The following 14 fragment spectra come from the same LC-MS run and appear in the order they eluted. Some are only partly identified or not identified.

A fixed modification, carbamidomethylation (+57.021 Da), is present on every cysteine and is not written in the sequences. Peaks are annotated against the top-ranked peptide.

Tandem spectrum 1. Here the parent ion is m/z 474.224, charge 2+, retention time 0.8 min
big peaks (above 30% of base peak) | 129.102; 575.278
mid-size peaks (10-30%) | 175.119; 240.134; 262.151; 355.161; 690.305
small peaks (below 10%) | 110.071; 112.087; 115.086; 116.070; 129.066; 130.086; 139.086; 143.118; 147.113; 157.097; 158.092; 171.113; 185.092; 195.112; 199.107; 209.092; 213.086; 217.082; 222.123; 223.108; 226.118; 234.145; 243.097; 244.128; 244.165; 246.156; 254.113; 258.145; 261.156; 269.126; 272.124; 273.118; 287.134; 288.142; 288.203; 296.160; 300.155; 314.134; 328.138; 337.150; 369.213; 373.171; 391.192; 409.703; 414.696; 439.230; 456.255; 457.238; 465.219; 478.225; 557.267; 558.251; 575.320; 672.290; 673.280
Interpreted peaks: -
Likeliest peptide: no reliable match

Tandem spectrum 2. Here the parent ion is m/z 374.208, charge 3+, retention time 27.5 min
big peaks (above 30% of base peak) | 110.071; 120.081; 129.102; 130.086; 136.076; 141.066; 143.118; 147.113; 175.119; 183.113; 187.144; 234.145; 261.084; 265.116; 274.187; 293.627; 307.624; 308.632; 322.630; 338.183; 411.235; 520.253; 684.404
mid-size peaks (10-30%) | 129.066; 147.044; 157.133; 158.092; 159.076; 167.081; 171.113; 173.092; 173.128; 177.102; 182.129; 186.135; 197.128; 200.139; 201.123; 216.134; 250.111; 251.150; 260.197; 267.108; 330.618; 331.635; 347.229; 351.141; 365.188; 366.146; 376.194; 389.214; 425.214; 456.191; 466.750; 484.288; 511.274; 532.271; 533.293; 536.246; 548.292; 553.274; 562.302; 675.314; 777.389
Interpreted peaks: -
Likeliest peptide: unassigned

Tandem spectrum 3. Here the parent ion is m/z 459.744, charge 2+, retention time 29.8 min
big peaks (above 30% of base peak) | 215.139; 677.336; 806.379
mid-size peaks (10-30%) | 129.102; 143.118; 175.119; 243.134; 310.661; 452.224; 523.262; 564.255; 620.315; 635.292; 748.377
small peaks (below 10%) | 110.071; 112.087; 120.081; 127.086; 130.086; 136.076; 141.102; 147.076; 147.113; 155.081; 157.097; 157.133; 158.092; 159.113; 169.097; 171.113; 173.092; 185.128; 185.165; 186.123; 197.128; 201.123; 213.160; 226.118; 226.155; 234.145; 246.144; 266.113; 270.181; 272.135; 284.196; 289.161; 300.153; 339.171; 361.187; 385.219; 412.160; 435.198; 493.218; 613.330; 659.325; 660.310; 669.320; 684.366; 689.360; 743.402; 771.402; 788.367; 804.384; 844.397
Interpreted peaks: 635.292 y6; 143.118 a2; 748.377 y7; 175.119 y1; 564.255 y5; 171.113 b2; 493.218 y4; 284.196 b3; 158.092 y1-NH3; 112.087 Imm-R-NH3
Likeliest peptide: AVLAASCAR
Confidence: likely, 80%
Close rivals: none close

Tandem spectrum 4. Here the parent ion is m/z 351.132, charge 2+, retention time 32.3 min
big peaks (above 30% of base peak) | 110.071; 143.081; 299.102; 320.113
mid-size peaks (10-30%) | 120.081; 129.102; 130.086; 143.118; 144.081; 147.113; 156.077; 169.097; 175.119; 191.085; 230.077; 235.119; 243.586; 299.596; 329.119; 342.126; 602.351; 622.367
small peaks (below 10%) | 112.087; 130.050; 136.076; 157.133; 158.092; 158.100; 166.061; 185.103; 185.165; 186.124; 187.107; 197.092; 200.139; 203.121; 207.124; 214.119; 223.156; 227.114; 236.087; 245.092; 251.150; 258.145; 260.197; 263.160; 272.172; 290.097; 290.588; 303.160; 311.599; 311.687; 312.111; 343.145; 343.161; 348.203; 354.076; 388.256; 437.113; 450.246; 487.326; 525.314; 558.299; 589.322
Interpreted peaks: -
Likeliest peptide: no confident match

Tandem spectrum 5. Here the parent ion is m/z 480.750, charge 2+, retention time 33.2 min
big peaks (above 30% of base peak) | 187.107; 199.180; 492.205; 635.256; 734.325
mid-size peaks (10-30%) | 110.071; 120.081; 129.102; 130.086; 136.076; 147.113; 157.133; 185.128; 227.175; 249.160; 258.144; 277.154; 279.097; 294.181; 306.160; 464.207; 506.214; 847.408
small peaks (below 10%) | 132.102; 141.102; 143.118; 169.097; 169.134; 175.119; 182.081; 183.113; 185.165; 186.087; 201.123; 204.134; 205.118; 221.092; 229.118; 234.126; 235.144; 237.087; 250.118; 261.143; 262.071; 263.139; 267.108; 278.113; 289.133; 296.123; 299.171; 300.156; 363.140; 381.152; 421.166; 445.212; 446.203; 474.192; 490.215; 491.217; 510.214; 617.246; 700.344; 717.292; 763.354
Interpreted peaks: 734.325 y6; 199.180 a2; 635.256 y5; 847.408 y7; 227.175 b2; 506.214 y4; 175.119 y1; 617.246 y5-H2O; 717.292 y6-NH3
Likeliest peptide: ILVENCGR
Confidence: very likely, 90%
Close rivals: none close
Chemical formula: C39H69N13O13S
Calculated mass: 959.4859 Da
Intensity explained: 32%

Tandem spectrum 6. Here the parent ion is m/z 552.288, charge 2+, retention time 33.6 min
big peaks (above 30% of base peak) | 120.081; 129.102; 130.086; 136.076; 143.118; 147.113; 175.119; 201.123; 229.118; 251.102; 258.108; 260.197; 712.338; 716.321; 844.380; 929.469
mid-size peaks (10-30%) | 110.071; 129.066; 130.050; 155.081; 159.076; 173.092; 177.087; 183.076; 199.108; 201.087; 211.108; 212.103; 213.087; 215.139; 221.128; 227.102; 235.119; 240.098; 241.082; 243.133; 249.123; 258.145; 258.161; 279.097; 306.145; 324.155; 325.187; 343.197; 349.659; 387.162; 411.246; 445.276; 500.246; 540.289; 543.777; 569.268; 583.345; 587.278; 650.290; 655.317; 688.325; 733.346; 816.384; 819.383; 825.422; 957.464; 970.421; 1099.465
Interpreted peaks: 844.380 b7; 129.102 y1-H2O; 716.321 b6; 147.113 y1; 130.086 y1-NH3; 929.469 a8; 260.197 y2; 587.278 b5; 816.384 a7; 957.464 b8; 387.162 b3; 543.777 p-NH3++; 688.325 a6; 500.246 b4; 569.268 b5-H2O; 349.659 b6-H2O++
Likeliest peptide: RDDLSEQLK
Confidence: very likely, 95%
Close rivals: none close
Chemical formula: C45H78N14O18
Calculated mass: 1102.5619 Da
Intensity explained: 41%

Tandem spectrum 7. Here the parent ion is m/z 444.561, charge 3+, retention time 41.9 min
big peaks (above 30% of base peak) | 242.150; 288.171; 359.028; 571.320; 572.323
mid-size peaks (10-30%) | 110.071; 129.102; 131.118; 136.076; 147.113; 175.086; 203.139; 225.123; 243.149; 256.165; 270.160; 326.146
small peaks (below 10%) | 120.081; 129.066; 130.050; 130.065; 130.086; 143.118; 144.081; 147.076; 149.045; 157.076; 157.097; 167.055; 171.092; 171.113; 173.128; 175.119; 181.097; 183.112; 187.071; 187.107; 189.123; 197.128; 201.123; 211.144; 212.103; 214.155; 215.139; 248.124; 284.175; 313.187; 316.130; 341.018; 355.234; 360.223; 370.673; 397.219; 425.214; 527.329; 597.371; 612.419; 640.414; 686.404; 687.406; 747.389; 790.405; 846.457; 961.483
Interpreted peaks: 129.102 y1-H2O; 147.113 y1; 130.086 y1-NH3; 747.389 y6; 961.483 y8; 129.066 b2; 846.457 y7
Likeliest peptide: AGEIDVDEEVKK
Confidence: very likely, 90%
Close rivals: none close
Chemical formula: C56H94N14O23
Calculated mass: 1330.6616 Da
Intensity explained: 9%

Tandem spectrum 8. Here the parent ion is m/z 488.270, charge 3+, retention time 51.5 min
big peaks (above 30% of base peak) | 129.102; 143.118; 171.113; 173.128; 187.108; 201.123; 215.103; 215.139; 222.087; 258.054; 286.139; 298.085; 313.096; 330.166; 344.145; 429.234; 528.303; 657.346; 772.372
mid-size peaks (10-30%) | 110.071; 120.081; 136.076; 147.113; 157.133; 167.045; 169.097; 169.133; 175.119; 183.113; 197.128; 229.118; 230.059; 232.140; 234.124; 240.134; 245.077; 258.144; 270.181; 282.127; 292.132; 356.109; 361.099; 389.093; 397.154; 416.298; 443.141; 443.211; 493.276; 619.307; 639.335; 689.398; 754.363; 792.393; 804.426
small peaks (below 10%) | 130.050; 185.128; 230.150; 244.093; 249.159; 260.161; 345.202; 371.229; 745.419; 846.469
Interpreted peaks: -
Likeliest peptide: none found

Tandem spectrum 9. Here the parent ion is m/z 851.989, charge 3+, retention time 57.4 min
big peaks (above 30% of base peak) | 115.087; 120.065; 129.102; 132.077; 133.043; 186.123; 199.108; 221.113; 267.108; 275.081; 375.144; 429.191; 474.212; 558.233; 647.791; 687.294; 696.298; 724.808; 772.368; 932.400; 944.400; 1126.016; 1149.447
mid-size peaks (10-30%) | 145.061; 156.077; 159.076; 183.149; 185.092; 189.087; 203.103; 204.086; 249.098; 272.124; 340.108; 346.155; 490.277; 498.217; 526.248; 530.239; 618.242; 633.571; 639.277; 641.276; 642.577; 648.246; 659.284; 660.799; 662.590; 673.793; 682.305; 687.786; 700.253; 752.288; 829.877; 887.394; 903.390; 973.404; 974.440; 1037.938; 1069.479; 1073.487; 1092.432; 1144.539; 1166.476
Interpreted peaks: -
Likeliest peptide: unassigned

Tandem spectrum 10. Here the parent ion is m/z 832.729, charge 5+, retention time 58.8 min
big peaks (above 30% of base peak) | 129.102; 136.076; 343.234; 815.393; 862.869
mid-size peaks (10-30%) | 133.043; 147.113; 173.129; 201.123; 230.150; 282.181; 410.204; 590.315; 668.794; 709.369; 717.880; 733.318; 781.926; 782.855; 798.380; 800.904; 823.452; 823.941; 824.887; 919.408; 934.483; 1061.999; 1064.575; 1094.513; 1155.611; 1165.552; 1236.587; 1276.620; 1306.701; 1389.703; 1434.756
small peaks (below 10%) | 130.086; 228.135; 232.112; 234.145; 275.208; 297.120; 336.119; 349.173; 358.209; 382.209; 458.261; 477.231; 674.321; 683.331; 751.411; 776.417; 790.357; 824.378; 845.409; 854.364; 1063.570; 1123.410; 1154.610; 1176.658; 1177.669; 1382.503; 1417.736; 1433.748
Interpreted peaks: 136.076 Imm-Y; 129.102 y1-H2O; 862.869 y14++; 343.234 y3; 147.113 y1; 733.318 y12++; 782.855 y13++; 133.043 Imm-C(cam); 919.408 y15++; 668.794 y11++; 336.119 b3; 751.411 y7; 130.086 y1-NH3; 458.261 y4
Likeliest peptide: DGYTGQNCNDCNHGYYNSDSICVECQCHGHVDPVK
Confidence: very likely, 90%
Close rivals: none close
Chemical formula: C167H243N53O63S5
Calculated mass: 4158.6044 Da
Intensity explained: 31%
Likely interfering peptide: VTVQAACGTSVLQDSK (2+, m/z 832.42): 201.123 b2; 234.145 y2; 349.173 y3; 477.231 y4; 590.315 y5; 776.417 y7; 934.483 y9; 1094.513 y10; 1165.552 y11; 1236.587 y12

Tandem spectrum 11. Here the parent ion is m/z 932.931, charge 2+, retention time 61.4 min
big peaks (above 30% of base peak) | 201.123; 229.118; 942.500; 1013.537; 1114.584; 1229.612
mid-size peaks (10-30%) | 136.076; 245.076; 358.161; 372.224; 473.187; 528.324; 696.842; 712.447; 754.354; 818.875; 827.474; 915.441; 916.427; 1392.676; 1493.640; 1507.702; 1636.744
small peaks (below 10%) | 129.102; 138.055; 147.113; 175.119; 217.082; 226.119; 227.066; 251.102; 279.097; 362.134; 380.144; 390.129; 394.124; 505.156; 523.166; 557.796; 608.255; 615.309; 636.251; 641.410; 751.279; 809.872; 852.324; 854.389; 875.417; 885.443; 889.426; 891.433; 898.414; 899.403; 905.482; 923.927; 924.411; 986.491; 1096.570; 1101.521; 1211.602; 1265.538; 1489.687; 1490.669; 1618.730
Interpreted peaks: 201.123 a2; 1229.612 y11; 1114.584 y10; 229.118 b2; 1013.537 y9; 942.500 y8; 473.187 b4; 712.447 y6; 1392.676 y12; 827.474 y7; 1507.702 y13; 372.224 y3; 818.875 y14++; 528.324 y4; 358.161 b3; 1636.744 y14; 136.076 Imm-Y; 696.842 y12++; 1493.640 b13; 245.076 int ED; 754.354 y13++; 641.410 y5; 523.166 int EDYD; 809.872 y14-H2O++; 226.119 int PQ; 557.796 y10++; 279.097 int DY; 1211.602 y11-H2O; 923.927 p-H2O++; 608.255 a5; 129.102 y1-H2O; 636.251 b5; 147.113 y1; 615.309 y11++; 1618.730 y14-H2O; 1490.669 y13-NH3; 251.102 int DY-CO; 394.124 int DYD; 924.411 p-NH3++; 751.279 b6; 875.417 y15++; 852.324 b7; 217.082 int DT; 362.134 int YDT-H2O; 227.066 int ED-H2O; 380.144 int YDT; 1096.570 y10-H2O; 1489.687 y13-H2O
Likeliest peptide: DIEDYDTADDALRPQK
Confidence: near certain, 99%
Close rivals: none close
Chemical formula: C78H121N21O32
Calculated mass: 1863.8487 Da
Intensity explained: 89%

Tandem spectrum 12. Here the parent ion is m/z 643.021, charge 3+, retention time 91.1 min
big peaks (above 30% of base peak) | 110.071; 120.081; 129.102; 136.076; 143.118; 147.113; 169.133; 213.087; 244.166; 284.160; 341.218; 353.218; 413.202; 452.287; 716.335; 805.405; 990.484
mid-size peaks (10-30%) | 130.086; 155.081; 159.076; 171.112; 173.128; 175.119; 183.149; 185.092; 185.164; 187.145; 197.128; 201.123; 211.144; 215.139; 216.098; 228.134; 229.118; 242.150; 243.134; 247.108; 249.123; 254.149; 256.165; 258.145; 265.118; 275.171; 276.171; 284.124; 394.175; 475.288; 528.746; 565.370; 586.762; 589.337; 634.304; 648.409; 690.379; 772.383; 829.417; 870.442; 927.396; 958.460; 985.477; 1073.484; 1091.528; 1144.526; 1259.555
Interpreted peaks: 129.102 y1-H2O; 143.118 a2; 452.287 int PVGVV; 147.113 y1; 805.405 y7; 990.484 y9; 353.218 int PVGV; 256.165 int VGV; 690.379 y6; 130.086 y1-NH3; 254.149 int PVG; 171.112 b2; 565.370 int PVGVVL; 258.145 y2-NH3; 475.288 y4; 275.171 y2; 1091.528 y10
Likeliest peptide: GLPVGVVLTTGQDSQSIQK
Confidence: very likely, 90%
Close rivals: none close
Chemical formula: C83H143N23O29
Calculated mass: 1926.0422 Da
Intensity explained: 35%
Likely interfering peptide: FKLEAPDADELPRAEFDPGQDTYQHPPK (5+, m/z 643.11): 244.166 y2; 276.171 b2; 341.218 y3; 589.337 b5; 870.442 y7; 985.477 y8

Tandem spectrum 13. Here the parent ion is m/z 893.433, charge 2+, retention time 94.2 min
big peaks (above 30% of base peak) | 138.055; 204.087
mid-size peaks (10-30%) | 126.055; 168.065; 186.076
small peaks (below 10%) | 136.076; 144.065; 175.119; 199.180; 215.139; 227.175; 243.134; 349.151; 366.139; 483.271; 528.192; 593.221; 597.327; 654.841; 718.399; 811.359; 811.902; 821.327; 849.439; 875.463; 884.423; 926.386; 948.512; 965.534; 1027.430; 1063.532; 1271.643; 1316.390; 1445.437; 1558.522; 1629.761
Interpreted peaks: 597.327 y10++; 483.271 y8++; 175.119 y1; 965.534 y8; 136.076 Imm-Y; 1063.532 y9-NH3; 849.439 y7-NH3; 718.399 y6-NH3; 884.423 p-H2O++; 821.327 b7; 654.841 y11++; 811.902 y14++; 948.512 y8-NH3; 349.151 b3; 593.221 b5
Likeliest peptide: YGQEDIDVMGLSFRR
Confidence: very likely, 90%
Close rivals: none close
Chemical formula: C77H120N22O25S
Calculated mass: 1784.8516 Da
Intensity explained: 15%

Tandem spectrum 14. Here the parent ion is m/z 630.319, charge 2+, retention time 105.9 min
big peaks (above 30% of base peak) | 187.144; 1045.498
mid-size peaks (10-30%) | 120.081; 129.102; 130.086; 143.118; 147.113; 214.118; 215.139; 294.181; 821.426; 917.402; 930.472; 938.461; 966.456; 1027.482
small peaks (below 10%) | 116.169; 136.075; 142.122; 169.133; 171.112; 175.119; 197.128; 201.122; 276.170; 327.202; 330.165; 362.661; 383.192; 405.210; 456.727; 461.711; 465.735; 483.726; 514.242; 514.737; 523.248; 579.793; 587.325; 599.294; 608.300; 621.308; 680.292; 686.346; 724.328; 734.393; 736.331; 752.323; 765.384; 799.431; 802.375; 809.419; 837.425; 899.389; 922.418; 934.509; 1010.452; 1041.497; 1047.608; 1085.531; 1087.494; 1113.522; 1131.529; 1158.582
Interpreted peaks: 147.113 y1; 966.456 b8; 120.081 Imm-F; 930.472 y8; 129.102 y1-H2O; 130.086 y1-NH3; 294.181 y2; 938.461 a8; 330.165 b2; 799.431 y7; 1085.531 a9; 405.210 int SFGL; 465.735 y8++; 752.323 b6; 724.328 a6; 1113.522 b9; 456.727 y8-H2O++; 621.308 p-H2O++; 483.726 b8++; 276.170 y2-H2O
Likeliest peptide: (+42.01)-MRMSFGLTFK
Confidence: toss-up, 45%
Close rivals: none close
Likely interfering peptide: VNLISFANNLR (2+, m/z 630.86): 175.119 y1; 214.118 b2; 327.202 b3; 587.325 y5; 734.393 y6; 821.426 y7; 934.509 y8

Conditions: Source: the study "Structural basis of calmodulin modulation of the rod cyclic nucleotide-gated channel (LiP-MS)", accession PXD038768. Species of origin: Bos taurus. Limited proteolysis coupled to mass spectrometry (LiP-MS) was used to map structural changes in the rod cyclic nucleotide-gated channel when it binds calmodulin, directly in native bovine rod outer segment membranes. Membrane suspensions were incubated with increasing amounts of calmodulin (0-3 ug) and briefly digested with proteinase K (LiP), or mock-treated with water as trypsin-only controls, in quadruplicates. Digestion of the proteins employed trypsin. Fragment spectra were generated by HCD and measured on Orbitrap Exploris 480.